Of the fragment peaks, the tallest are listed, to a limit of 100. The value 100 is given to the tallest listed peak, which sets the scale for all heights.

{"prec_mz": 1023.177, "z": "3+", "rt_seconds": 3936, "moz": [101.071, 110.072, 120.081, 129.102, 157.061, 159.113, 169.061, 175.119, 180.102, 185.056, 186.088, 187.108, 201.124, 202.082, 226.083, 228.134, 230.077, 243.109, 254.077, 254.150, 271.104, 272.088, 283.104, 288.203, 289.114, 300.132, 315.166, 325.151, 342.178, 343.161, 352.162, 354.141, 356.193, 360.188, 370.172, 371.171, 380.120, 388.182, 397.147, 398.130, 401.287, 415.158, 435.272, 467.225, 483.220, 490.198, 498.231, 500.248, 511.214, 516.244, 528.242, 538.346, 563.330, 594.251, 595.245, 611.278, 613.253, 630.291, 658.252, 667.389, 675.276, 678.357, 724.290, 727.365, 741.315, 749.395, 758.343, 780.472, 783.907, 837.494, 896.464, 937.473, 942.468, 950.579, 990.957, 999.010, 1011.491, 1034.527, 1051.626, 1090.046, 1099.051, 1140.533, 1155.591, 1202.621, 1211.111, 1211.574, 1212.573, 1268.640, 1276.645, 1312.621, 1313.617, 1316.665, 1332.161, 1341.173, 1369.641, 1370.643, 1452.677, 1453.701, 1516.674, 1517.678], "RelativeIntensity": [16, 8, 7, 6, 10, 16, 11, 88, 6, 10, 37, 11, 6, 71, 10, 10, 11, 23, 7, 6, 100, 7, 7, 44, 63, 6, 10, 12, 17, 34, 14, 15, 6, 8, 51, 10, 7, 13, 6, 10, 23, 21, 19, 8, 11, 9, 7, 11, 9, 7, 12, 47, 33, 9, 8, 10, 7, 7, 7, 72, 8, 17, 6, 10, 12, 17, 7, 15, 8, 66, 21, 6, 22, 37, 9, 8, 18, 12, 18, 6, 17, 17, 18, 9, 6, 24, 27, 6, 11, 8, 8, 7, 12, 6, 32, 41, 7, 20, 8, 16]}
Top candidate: SNSVQNQIEAISTEIHNC(triox)TLGIEHLLR - 90%
Modified residues: trioxidation on C18 | Molecular formula: C127H211N39O47S | Cleavages seen: 23 of 26 | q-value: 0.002 | Protein match: Interferon-induced very large GTPase 1 (Gvin1, Q80SU7) | Residues: 1394-1420
Matched peaks:
* 175.119 = y1
* 288.203 = y2
* 401.287 = y3
* 538.346 = y4
* 667.389 = y5
* 780.472 = y6
* 837.494 = y7
* 950.579 = y8
* 1051.626 = y9
* 1202.621 = y10
* 1316.665 = y11
* 727.365 = y12++
* 783.907 = y13++
* 942.468 = y16++
* 999.010 = y17++
* 1034.527 = y18++
* 1099.051 = y19++
* 1155.591 = y20++
* 1276.645 = y22++
* 202.082 = b2
* 289.114 = b3
* 388.182 = b4
* 516.244 = b5
* 630.291 = b6
* 758.343 = b7
* 1090.046 = y19-H2O++
* 1211.111 = y21-NH3++
* 1332.161 = y23-NH3++
* 185.056 = b2-NH3
* 271.104 = b3-H2O
* 272.088 = b3-NH3
* 370.172 = b4-H2O
* 498.231 = b5-H2O
* 613.253 = b6-NH3
* 741.315 = b7-NH3
* 360.188 = a4
* 159.113 = int. SV-CO
* 187.108 = int. SV
* 201.124 = int. IS
* 228.134 = int. VQ
* 243.109 = int. QN
* 315.166 = int. SVQ
* 342.178 = int. VQN
* 356.193 = int. NQI
* 371.171 = int. QNQ
* 101.071 = imm Q
* 110.072 = imm H

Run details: The sample was prepared from Mus musculus. Conditions of this sample: strain: T. gondii ME49 expressing GFP and luciferase; material: bone marrow-derived dendritic cells; treatment: Toxoplasma gondii infection; time: 2 h post-infection. Proteolysis: trypsin. Acquisition: HCD on Q Exactive HF.